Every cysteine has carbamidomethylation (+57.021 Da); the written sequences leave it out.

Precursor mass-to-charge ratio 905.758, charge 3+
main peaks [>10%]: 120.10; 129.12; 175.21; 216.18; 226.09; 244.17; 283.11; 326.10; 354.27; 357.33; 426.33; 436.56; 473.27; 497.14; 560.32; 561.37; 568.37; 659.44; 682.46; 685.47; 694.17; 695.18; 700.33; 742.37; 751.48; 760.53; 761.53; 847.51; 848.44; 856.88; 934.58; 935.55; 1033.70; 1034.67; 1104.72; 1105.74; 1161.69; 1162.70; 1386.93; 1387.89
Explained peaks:
m/z 175.21: y1
m/z 244.17: b3-H3PO4
m/z 357.33: b4-H3PO4
m/z 473.27: y4
m/z 560.32: y5
m/z 561.37: y5+i
m/z 659.44: y6
m/z 694.17: y14(2+)
m/z 700.33: b8-H3PO4
m/z 760.53: y7
m/z 761.53: y7+i
m/z 847.51: y8
m/z 848.44: y8+i
m/z 934.58: y9
m/z 1033.70: y10
m/z 1034.67: y10+i
m/z 1104.72: y11
m/z 1161.69: y12
m/z 1162.70: y12+i
m/z 1386.93: y14
m/z 1387.89: y14+i
Sequences that fit:
1. SSS[+79.9663]LSAANTSQTNPQGAVSSTVSGLQR [0.20]
2. SSSLS[+79.9663]AANTSQTNPQGAVSSTVSGLQR [0.20]
3. SS[+79.9663]SLSAANTSQTNPQGAVSSTVSGLQR [0.20]
4. S[+79.9663]SSLSAANTSQTNPQGAVSSTVSGLQR [0.15]
Same sequence; the site is what is uncertain.
Observed mass: 2714.252 Da

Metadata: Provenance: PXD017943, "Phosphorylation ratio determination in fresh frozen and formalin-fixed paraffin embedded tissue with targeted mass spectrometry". Biological source: Homo sapiens. Conditions of this sample: material: fresh frozen brain tissue; clinical group: glioblastoma multiforme. The instrument used was Orbitrap Fusion Lumos. Fragment m/z values are accurate only to about 0.5.